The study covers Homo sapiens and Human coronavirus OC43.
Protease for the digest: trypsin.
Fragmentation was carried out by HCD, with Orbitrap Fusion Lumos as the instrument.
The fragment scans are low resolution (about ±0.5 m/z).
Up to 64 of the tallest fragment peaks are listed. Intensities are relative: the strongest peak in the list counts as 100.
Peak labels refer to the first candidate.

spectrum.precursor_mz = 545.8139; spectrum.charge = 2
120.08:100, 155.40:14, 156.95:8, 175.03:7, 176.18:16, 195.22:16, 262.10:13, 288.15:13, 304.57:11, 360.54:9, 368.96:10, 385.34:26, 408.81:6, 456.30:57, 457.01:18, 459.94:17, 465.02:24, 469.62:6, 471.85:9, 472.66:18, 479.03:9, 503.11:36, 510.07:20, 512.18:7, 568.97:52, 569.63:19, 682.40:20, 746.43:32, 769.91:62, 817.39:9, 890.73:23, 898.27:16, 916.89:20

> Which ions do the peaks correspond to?
288.15: y2 +IR
385.34: y3 +P
456.30: y4 +A
569.63: y5 +L
682.40: y6 +L
769.91: y7 +S
156.95: b2-H2O or y1-H2O
120.08: immonium F

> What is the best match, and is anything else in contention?
SSFSLLAPIR
Conf.: 99%
Alternatives: none found

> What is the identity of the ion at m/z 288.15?
The ion y2 accounts for m/z 288.15: the last 2 residues (IR), charge 1+.

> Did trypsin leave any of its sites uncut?
Zero.